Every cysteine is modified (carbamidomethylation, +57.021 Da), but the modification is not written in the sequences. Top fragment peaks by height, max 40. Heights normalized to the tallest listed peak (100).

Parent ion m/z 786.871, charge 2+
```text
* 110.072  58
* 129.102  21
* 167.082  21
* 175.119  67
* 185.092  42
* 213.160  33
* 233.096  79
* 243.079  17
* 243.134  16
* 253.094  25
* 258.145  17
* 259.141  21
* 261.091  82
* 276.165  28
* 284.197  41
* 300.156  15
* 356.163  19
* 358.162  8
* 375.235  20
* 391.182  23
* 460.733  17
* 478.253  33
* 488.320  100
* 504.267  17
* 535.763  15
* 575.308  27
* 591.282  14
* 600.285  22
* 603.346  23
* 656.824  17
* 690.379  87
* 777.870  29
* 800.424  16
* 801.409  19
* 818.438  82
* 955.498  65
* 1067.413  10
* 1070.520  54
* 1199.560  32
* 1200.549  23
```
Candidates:
#1 EMIEDHQSDLVTR, 99%
Elemental formula: C64H105N19O25S; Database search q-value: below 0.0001; Observed mass: 1571.727 Da; Order not fixed by the main ion series: E1-M2
Fragment matches: imm. H at 110.07, y1 at 175.12, internal-LV at 213.16, a2 at 233.10, b2-H2O at 243.08, internal-IE at 243.13, internal-DH at 253.09, y2-NH3 at 259.14, b2 at 261.09, y2 at 276.17, b3-H2O at 356.16, internal-IED at 358.16, y3 at 375.24, y8(2+) at 478.25, y4 at 488.32, y9(2+) at 535.76, y10-H2O(2+) at 591.28, y10(2+) at 600.29, y5 at 603.35, y11(2+) at 656.82, y6 at 690.38, precursor-H2O(2+) at 777.87, y7-H2O at 800.42, y7-NH3 at 801.41, y7 at 818.44, y8 at 955.50, b9-H2O at 1067.41, y9 at 1070.52, y10 at 1199.56

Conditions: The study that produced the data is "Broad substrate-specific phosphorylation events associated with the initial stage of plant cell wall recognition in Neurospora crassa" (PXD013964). Source species: Neurospora crassa. Protease: trypsin. Source instrument: Q Exactive.